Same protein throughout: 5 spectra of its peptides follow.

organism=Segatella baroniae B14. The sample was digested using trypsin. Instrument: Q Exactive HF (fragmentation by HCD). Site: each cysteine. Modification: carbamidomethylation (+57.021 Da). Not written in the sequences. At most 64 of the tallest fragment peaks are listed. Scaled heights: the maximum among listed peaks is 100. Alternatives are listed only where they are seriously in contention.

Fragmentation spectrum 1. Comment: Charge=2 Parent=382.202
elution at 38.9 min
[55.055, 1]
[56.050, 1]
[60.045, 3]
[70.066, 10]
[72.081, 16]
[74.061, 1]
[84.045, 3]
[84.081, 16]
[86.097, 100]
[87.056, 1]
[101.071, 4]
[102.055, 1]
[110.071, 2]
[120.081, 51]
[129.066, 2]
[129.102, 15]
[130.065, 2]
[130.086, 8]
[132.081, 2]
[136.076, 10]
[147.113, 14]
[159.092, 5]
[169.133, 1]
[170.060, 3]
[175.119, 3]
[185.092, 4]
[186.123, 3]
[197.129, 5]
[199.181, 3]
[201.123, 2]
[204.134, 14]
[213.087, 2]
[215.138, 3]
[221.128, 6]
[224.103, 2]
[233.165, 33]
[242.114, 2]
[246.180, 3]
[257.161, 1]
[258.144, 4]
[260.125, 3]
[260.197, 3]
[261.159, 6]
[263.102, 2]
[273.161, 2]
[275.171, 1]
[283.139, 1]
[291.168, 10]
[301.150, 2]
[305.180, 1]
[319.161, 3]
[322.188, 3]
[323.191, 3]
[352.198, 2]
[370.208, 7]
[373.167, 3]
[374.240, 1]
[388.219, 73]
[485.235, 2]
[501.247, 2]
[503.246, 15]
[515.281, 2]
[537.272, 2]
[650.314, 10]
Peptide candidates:
1. LFDPSGK: secure
Peak assignments:
| m/z | ion |
|---|---|
| 60.045 | immonium S |
| 70.066 | immonium P |
| 84.081 | immonium K-NH3 |
| 86.097 | immonium L/I |
| 120.081 | immonium F |
| 129.102 | y1-H2O |
| 130.086 | y1-NH3 |
| 147.113 | y1 |
| 185.092 | int. PS |
| 186.123 | y2-H2O |
| 204.134 | y2 |
| 213.087 | int. DP |
| 224.103 | int. PSG-H2O |
| 233.165 | a2 |
| 242.114 | int. PSG |
| 261.159 | b2 |
| 263.102 | int. FD |
| 291.168 | y3 |
| 370.208 | y4-H2O |
| 388.219 | y4 |
| 485.235 | y5-H2O |
| 503.246 | y5 |
| 650.314 | y6 |

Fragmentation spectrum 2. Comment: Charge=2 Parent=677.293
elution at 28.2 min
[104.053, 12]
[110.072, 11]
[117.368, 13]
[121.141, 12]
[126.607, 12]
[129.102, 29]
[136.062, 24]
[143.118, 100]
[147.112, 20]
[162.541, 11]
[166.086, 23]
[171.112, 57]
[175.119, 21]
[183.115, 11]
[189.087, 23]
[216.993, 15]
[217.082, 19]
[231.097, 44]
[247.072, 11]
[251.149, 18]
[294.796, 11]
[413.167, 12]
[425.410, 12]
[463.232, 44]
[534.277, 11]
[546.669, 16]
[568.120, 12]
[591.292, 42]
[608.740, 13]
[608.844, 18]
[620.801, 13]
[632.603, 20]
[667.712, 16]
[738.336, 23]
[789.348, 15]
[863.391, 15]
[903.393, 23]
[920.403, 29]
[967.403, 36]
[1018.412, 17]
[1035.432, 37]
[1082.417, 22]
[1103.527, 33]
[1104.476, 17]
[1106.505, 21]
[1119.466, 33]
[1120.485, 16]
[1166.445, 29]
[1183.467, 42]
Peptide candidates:
1. AVTDNDM(ox)GAGMQK: secure
Peak assignments:
| m/z | ion |
|---|---|
| 104.053 | immonium M |
| 129.102 | y1-H2O |
| 143.118 | a2 |
| 147.112 | y1 |
| 171.112 | b2 |
| 463.232 | y4 |
| 534.277 | y5 |
| 591.292 | y6 |
| 738.336 | y7 |
| 903.393 | y9-CH4SO |
| 967.403 | y9 |
| 1082.417 | y10 |
| 1119.466 | y11-CH4SO |
| 1166.445 | y11-NH3 |
| 1183.467 | y11 |

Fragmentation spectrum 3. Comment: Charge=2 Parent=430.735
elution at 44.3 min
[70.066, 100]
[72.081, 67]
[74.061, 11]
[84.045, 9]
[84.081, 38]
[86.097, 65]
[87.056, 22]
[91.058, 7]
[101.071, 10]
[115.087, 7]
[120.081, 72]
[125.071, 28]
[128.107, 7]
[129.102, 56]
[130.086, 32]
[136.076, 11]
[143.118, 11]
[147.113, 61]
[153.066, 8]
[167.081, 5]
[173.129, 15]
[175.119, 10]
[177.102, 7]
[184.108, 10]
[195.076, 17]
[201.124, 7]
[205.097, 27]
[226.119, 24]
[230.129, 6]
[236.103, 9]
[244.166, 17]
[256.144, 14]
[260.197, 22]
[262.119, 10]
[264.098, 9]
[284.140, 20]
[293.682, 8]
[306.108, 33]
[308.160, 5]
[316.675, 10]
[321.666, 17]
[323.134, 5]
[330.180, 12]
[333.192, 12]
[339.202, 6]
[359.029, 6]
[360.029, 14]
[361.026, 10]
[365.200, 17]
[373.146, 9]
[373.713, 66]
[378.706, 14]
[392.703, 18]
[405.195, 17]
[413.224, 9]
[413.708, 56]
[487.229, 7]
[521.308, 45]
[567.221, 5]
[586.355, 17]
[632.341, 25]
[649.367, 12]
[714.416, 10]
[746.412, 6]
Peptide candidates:
1. NPQFNLK: secure
Peak assignments:
| m/z | ion |
|---|---|
| 70.066 | immonium P |
| 84.045 | immonium Q-NH3 |
| 84.081 | immonium K-NH3 |
| 86.097 | immonium L/I |
| 87.056 | a1 |
| 101.071 | immonium Q |
| 120.081 | immonium F |
| 129.102 | y1-H2O |
| 130.086 | y1-NH3 |
| 147.113 | y1 |
| 184.108 | a2 |
| 195.076 | b2-NH3 |
| 226.119 | int. PQ |
| 260.197 | y2 |
| 262.119 | int. FN |
| 316.675 | y5-NH3++ |
| 323.134 | b3-NH3 |
| 365.200 | y6-NH3++ |
| 373.713 | y6++ |
| 487.229 | b4 |
| 521.308 | y4 |
| 632.341 | y5-NH3 |
| 649.367 | y5 |
| 746.412 | y6 |

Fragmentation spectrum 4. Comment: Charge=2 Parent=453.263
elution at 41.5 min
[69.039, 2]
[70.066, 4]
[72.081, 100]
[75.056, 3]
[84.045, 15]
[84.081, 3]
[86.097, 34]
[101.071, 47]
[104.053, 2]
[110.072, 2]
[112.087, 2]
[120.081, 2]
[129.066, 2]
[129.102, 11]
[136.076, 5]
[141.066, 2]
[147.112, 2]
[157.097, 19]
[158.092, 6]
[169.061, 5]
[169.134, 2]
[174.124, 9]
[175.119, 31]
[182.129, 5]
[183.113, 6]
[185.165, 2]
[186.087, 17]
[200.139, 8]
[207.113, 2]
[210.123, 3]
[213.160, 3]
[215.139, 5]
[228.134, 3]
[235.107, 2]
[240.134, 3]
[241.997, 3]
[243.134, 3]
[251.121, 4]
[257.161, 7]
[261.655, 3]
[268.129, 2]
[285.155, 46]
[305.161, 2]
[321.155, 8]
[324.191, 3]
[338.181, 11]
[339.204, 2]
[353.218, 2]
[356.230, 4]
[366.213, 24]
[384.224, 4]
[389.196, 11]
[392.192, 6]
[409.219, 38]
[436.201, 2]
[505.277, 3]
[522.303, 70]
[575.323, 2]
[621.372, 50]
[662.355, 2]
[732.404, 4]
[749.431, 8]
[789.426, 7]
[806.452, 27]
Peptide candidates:
1. VGQVIAYR: secure
Peak assignments:
| m/z | ion |
|---|---|
| 72.081 | immonium V |
| 84.045 | immonium Q-NH3 |
| 86.097 | immonium L/I |
| 101.071 | immonium Q |
| 112.087 | immonium R-NH3 |
| 129.102 | a2 |
| 136.076 | immonium Y |
| 157.097 | b2 |
| 158.092 | y1-NH3 |
| 175.119 | y1 |
| 185.165 | int. VI-CO |
| 186.087 | int. GQ |
| 200.139 | int. QV-CO |
| 207.113 | int. AY-CO |
| 213.160 | int. VI |
| 228.134 | int. QV |
| 235.107 | int. AY |
| 257.161 | a3 |
| 261.655 | y4++ |
| 268.129 | b3-NH3 |
| 285.155 | b3 |
| 321.155 | y2-NH3 |
| 338.181 | y2 |
| 356.230 | a4 |
| 366.213 | b4-H2O |
| 384.224 | b4 |
| 392.192 | y3-NH3 |
| 409.219 | y3 |
| 505.277 | y4-NH3 |
| 522.303 | y4 |
| 621.372 | y5 |
| 732.404 | y6-NH3 |
| 749.431 | y6 |
| 789.426 | y7-NH3 |
| 806.452 | y7 |

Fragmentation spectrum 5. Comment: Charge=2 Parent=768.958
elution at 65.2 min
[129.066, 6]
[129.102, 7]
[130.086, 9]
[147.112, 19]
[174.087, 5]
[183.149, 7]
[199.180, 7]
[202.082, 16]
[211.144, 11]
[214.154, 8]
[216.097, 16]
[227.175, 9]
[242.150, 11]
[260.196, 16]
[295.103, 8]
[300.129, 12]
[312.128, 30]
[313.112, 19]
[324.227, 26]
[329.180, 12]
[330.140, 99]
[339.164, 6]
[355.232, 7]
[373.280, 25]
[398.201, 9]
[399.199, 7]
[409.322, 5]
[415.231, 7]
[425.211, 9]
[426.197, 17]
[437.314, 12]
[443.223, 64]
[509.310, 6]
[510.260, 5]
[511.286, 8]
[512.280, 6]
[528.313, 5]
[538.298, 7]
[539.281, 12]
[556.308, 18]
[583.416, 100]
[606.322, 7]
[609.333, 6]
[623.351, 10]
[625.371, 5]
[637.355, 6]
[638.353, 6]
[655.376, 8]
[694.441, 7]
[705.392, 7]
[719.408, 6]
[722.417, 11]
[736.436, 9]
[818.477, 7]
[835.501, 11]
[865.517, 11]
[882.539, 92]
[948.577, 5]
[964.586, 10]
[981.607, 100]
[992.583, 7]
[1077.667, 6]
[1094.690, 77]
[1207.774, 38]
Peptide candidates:
1. NSQLLVNGQPILIK: secure
Peak assignments:
| m/z | ion |
|---|---|
| 129.102 | y1-H2O |
| 130.086 | y1-NH3 |
| 147.112 | y1 |
| 174.087 | a2 |
| 183.149 | int. PI-CO |
| 199.180 | int. LL-CO |
| 202.082 | b2 |
| 211.144 | int. PI |
| 214.154 | int. QL-CO |
| 216.097 | int. SQ |
| 227.175 | int. LL |
| 242.150 | int. QL |
| 260.196 | y2 |
| 300.129 | int. NGQ |
| 312.128 | b3-H2O |
| 313.112 | b3-NH3 |
| 324.227 | int. PIL |
| 329.180 | int. SQL |
| 330.140 | b3 |
| 355.232 | int. QLL |
| 373.280 | y3 |
| 399.199 | int. VNGQ |
| 415.231 | a4 |
| 425.211 | b4-H2O |
| 426.197 | b4-NH3 |
| 437.314 | int. PILI |
| 443.223 | b4 |
| 528.313 | a5 |
| 538.298 | b5-H2O |
| 539.281 | b5-NH3 |
| 556.308 | b5 |
| 583.416 | y5 |
| 638.353 | b6-NH3 |
| 655.376 | b6 |
| 694.441 | y6-NH3 |
| 865.517 | y8-NH3 |
| 882.539 | y8 |
| 964.586 | y9-NH3 |
| 981.607 | y9 |
| 1077.667 | y10-NH3 |
| 1094.690 | y10 |
| 1207.774 | y11 |

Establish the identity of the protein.
Beta-galactosidase (PBR_1723, D8DW02).

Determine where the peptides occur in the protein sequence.
LFDPSGK (286-292), NSQLLVNGQPILIK (359-372), VGQVIAYR (739-746), AVTDNDMGAGMQK (821-833), NPQFNLK (840-846).

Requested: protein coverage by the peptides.
The peptides cover 49 of the 1064 residues, i.e. 5%.